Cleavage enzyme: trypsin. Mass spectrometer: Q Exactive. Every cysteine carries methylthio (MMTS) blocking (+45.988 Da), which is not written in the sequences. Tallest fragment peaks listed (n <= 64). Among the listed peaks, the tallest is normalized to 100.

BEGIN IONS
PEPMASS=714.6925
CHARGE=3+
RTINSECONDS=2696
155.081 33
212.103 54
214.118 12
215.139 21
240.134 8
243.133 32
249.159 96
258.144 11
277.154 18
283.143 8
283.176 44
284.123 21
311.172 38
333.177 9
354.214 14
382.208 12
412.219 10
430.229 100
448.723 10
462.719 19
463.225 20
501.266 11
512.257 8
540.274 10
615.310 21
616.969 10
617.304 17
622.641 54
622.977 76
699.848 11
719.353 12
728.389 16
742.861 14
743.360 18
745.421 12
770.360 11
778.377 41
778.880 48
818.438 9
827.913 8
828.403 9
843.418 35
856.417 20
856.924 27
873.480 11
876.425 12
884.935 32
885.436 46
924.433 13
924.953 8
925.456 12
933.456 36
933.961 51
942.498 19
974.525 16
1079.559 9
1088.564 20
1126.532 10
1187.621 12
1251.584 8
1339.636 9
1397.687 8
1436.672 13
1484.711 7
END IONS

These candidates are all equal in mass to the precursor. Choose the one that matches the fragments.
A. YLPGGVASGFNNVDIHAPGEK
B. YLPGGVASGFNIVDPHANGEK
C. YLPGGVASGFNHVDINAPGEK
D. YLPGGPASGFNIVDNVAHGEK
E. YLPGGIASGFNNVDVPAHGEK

The peptide is YLPGGVASGFNHVDINAPGEK (C). Matches (b and y ions) = 16 for A, 13 for B, 20 for C, 8 for D and 7 for E.

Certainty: near certain, 99%
Peak assignments: 430.229: y(4); 249.159: a(2); 622.977: y(19)+++ isotope; 622.641: y(19)+++; 212.103: internal-PGG; 933.961: b(19)++; 778.880: y(15)++ isotope; 885.436: y(18)++ isotope; 778.377: y(15)++; 311.172: internal-PGGV; 933.456: y(19)++; 843.418: y(8); 155.081: internal-PG; 884.935: y(18)++; 856.924: b(17)++; 615.310: y(6); 284.123: internal-PGE; 856.417: y(17)++; 942.498: y(9); 277.154: b(2); 743.360: y(14)++ isotope; 728.389: y(7); 742.861: y(14)++; 382.208: internal-PGGVA; 925.456: y(9)-NH3; 876.425: y(18)-NH3++; 214.118: internal-GGV; 501.266: y(5); 258.144: y(2)-H2O; 412.219: y(4)-H2O; 540.274: y(10)++; 333.177: y(3); 1079.559: y(10); 1397.687: y(13); 827.913: y(16)++; 924.953: b(19)-H2O++; 1484.711: y(14)
Looks chimeric with: IEVNTQDLTQLR, 2+, precursor 715.39. Ions: 243.133: b(2); 745.421: y(6); 873.480: y(7); 974.525: y(8); 1088.564: y(9)